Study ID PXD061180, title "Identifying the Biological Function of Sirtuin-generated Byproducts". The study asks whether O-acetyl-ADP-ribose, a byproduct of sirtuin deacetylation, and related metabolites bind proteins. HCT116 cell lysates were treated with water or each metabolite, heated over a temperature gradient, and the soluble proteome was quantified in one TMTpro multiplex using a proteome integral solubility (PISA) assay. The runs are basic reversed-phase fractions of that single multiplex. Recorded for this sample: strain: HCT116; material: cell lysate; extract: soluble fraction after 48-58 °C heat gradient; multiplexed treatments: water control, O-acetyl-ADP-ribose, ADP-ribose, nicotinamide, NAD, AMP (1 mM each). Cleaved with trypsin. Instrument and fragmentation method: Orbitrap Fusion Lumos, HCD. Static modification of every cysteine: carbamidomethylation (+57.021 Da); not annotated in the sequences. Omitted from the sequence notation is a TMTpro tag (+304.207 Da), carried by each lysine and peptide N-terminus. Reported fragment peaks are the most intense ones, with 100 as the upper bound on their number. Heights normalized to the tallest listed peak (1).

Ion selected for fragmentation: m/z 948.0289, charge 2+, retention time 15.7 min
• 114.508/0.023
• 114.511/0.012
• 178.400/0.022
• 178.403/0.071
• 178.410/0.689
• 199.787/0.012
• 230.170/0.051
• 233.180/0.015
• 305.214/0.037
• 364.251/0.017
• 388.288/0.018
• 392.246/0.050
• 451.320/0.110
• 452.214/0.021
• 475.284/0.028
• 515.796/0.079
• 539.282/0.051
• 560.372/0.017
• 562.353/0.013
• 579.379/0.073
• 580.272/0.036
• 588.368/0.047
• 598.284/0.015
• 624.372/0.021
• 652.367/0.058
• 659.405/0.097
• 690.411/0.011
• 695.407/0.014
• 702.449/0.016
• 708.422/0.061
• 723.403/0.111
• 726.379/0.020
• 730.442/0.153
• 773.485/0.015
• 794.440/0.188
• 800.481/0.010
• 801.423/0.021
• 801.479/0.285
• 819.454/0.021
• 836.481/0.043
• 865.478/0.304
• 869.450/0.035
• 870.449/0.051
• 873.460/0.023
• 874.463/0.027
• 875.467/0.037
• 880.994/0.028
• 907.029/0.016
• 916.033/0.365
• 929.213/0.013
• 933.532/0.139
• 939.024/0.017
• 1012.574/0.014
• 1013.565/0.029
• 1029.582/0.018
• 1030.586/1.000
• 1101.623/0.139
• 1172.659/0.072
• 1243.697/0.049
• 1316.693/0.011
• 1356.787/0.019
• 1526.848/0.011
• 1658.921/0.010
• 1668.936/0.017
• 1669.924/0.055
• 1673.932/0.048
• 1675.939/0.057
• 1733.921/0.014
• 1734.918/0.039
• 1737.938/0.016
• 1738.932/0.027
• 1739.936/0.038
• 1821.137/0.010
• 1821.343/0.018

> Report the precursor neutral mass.
That works out to 1894.043 Da: (m/z − 1.00728) × 2.

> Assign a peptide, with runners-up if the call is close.
SM(+15.99)LAAAPPQEQK
Confidence: firm

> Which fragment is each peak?
ion	m/z
whole tag	305.21
a1	364.25
b1	392.25
y1	451.32
int PPQE	452.21
b2-CH4SO	475.28
y6^2	515.80
b2	539.28
y2-NH3	562.35
y2	579.38
int PPQEQ	580.27
b3-CH4SO	588.37
a3	624.37
b3	652.37
b4-CH4SO	659.41
y3-H2O	690.41
a4	695.41
y3	708.42
b4	723.40
b5-CH4SO	730.44
b5	794.44
b6-CH4SO	801.48
y4-NH3	819.45
y4	836.48
b6	865.48
precursor-CH4SO^2	916.03
y5	933.53
precursor-H2O^2	939.02
y6-H2O	1012.57
y6-NH3	1013.57
y6	1030.59
y7	1101.62
y8	1172.66
y9	1243.70
b10	1316.69
y10	1356.79